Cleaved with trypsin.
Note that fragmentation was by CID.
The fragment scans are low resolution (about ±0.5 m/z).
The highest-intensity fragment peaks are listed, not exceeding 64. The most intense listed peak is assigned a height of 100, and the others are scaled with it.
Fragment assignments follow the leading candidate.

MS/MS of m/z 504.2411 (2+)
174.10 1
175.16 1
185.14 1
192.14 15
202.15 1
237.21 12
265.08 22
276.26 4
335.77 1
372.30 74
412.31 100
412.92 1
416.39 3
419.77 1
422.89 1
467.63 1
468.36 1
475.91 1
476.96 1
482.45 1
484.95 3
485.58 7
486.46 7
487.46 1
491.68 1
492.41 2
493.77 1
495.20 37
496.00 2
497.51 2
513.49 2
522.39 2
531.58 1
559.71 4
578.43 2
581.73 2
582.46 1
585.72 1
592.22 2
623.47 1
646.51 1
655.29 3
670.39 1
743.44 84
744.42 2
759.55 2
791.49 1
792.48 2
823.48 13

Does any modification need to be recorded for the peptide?
Negative.

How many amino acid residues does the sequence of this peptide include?
It has 8 residues.

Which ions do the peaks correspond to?
ion	m/z
y3 +QLR	416.39
y6 +PDD	743.44
y6++	372.30
b2 +YT	265.08
a2	237.21
precursor-H2O++	495.20
y6 isotope	744.42

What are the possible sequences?
YTPDDQLR
P(correct): 90%
Other contenders: none found

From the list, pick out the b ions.
b2.

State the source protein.
methenyltetrahydrofolate cyclohydrolase (A0A8W8IQG9), residues 229 to 236.

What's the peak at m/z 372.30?
The peak at m/z 372.30 belongs to y6++, i.e. the last 6 residues (PDDQLR), charge 2+.

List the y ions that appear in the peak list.
y3 and y6.